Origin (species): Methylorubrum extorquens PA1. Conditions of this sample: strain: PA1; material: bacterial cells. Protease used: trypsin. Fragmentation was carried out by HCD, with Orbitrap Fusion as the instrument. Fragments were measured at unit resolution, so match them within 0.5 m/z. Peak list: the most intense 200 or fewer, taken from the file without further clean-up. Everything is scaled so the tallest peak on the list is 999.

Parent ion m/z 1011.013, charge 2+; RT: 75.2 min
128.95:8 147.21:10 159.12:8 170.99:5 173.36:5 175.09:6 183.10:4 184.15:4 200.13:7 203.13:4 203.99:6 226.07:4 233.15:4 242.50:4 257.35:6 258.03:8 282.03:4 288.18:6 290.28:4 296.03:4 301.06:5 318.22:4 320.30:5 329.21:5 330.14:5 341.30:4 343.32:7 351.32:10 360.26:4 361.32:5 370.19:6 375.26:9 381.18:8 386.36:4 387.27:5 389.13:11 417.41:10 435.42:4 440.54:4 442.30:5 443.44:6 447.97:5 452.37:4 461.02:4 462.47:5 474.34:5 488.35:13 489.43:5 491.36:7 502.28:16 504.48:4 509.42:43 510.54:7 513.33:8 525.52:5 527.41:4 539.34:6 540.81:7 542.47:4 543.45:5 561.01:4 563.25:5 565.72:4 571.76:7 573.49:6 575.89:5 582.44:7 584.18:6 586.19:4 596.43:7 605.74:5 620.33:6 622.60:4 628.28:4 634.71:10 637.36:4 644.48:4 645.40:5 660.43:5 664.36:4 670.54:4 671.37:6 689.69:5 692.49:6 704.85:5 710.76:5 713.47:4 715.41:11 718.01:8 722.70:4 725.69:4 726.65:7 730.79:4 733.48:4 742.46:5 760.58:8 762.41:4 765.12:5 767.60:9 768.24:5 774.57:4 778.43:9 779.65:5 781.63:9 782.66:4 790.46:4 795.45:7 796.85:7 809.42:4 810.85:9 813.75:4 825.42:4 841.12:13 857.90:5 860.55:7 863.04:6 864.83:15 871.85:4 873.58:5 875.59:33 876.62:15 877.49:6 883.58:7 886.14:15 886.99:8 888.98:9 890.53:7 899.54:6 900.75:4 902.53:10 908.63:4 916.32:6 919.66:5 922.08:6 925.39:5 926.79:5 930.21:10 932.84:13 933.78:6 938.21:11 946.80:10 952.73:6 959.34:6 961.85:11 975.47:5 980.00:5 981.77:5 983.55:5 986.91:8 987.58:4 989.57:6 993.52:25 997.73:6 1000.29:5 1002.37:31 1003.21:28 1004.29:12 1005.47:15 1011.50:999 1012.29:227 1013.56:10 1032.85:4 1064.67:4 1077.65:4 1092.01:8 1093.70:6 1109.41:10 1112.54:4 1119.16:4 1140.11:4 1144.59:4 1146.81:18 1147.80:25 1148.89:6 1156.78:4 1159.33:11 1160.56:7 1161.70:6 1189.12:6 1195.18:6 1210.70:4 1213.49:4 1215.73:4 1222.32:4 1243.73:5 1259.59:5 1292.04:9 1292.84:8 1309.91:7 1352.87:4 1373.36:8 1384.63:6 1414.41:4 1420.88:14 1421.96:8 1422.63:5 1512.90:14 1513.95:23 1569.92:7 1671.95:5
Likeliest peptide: VGLAFIEMREPGPDGTFGK [almost certain]
Modifications: none
Explained intensity: 10%
Cleavages seen: 9 of 18
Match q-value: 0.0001
Order not fixed by the main ion series: V1-A4, E7-E10, G12-D14, F17-G18
Marked peaks:
ion	m/z
y5	509.42
y9	875.59
precursor-H2O++	1002.37
b10	1146.81
y9 M+1	876.62
y13	1420.88
b14	1512.90
y15++	841.12
b5	488.35
y1	147.21
y3	351.32
y8	778.43
y13 M+1	1421.96
y5 M+1	510.54
b15	1569.92
a6	573.49
b5 M+1	489.43
b11	1243.73
b4	341.30
y4	452.37